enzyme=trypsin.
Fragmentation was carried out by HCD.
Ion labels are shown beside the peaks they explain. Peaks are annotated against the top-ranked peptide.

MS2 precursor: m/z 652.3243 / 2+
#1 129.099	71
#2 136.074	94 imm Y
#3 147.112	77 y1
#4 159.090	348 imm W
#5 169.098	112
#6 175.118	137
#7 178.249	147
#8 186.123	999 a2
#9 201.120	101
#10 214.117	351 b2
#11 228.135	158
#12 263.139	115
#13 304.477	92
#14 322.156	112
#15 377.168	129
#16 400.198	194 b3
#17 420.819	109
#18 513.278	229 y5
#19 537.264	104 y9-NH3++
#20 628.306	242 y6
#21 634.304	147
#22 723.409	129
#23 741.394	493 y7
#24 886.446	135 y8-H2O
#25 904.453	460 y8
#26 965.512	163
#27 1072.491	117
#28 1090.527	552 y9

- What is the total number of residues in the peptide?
  The peptide is 11 residues long.

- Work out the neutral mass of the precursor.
  With 1.00728 as the proton mass, (m/z − 1.00728) × 2 = 1302.634 Da.

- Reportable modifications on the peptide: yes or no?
  Modifications to report: none.

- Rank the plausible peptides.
  NVWYIDGAHTK (secure)

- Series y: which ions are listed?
  y1, y5, y6, y7, y8 and y9.

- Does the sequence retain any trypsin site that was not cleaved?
  Missed cleavages: none.

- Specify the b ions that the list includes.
  b2 and b3.